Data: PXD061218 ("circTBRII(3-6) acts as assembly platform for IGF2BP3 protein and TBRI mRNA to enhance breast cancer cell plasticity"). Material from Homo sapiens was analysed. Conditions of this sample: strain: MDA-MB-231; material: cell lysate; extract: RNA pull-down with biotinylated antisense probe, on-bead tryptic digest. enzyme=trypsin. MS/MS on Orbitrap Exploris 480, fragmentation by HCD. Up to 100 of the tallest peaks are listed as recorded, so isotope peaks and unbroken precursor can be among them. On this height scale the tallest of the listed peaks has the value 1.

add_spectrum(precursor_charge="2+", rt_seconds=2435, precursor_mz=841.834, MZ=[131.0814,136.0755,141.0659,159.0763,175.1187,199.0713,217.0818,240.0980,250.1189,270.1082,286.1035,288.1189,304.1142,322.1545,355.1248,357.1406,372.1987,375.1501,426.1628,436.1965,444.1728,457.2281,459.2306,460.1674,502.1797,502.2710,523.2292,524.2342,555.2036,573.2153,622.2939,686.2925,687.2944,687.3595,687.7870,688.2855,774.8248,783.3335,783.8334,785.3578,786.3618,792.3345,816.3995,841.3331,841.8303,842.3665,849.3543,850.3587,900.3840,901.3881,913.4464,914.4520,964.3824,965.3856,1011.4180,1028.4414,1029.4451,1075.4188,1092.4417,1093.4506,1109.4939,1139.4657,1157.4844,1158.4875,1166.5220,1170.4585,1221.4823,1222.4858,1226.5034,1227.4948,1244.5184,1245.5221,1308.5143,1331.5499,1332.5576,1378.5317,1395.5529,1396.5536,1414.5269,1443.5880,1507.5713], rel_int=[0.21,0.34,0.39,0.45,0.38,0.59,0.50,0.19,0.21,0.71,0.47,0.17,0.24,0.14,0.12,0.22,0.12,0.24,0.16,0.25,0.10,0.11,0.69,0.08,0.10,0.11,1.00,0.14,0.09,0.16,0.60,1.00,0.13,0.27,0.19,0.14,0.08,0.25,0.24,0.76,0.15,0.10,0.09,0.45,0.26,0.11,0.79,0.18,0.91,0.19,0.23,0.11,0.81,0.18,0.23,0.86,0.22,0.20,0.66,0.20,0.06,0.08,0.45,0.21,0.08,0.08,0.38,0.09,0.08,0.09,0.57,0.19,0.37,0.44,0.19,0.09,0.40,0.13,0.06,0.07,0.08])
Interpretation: ASESSEQDYYSNM(+15.99)R, probability 0.99
Molecular formula: C67H99N19O30S | Calculated monoisotopic mass: 1681.6526 Da | Cleavages seen: 12 of 13 | Protein: RNA-binding protein 45 (RBM45, Q8IUH3) | Position in protein: 196-209 | Stretches of unproven order: A1-S2
Peak assignments: a2 = 131.08, Imm-Y = 136.08, b2-H2O = 141.07, b2 = 159.08, y1 = 175.12, internal SE-H2O = 199.07, internal SE = 217.08, b3-H2O = 270.11, internal SES-H2O = 286.10, b3 = 288.12, internal SES = 304.11, y2 = 322.15, b4-H2O = 357.14, y3-CH4SO = 372.20, b4 = 375.15, y3 = 436.20, b5-H2O = 444.17, y4-CH4SO = 459.23, internal SEQD = 460.17, y4 = 523.23, y4 13C = 524.23, b6-H2O = 573.22, y5-CH4SO = 622.29, y5 = 686.29, y5 13C = 687.29, y6-CH4SO = 785.36, y6-CH4SO 13C = 786.36, precursor^2+ = 841.83, y6 = 849.35, y6 13C = 850.36, y7-CH4SO = 900.38, y7-CH4SO 13C = 901.39, y7 = 964.38, y7 13C = 965.39, y8-CH4SO = 1028.44, y8-CH4SO 13C = 1029.45, y8-NH3 = 1075.42, y8 = 1092.44, y8 13C = 1093.45, y9-CH4SO = 1157.48, y9-CH4SO 13C = 1158.49, y9 = 1221.48, y9 13C = 1222.49, y10-CH4SO = 1244.52, y10-CH4SO 13C = 1245.52, y10 = 1308.51, y11-CH4SO = 1331.55, y11-CH4SO 13C = 1332.56, y11-NH3 = 1378.53, y11 = 1395.55, y11 13C = 1396.55, y12-NH3 = 1507.57